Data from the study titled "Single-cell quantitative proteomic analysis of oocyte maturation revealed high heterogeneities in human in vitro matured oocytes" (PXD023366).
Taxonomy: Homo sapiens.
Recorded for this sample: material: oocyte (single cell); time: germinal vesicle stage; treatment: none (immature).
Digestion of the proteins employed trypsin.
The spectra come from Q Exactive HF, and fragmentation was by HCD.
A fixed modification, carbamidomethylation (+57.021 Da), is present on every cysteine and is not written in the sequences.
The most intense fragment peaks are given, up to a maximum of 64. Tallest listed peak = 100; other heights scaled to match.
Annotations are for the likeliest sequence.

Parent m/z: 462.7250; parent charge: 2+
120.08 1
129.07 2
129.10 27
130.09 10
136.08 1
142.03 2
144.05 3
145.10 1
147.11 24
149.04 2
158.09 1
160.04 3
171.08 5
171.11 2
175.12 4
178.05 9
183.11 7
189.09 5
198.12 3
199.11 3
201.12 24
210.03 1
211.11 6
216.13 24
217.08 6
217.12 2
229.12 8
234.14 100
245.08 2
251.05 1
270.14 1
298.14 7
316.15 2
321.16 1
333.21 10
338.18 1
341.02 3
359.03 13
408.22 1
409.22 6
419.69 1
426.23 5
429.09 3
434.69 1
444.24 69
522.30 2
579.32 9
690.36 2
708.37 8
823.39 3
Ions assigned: y1 (175.12); y2 (338.18); y3 (409.22); y4 (522.30); y5 (579.32); y6 (708.37); y7 (823.39); b2 (217.08); y1-NH3 (158.09); y2-NH3 (321.16); y6-H2O (690.36); a2 (189.09); imm(Y) (136.08)
Plausible peptides: {"TDEGIAYR": "90%"}
Elemental formula: C39H61N11O15 | Theoretical neutral mass: 923.4349 Da | Precursor error: +0.6 ppm | Source protein: Peroxiredoxin-2 (PRDX2, P32119) | Taxon: Homo sapiens | Observed mass: 923.435 Da | Order not shown by the fragments: none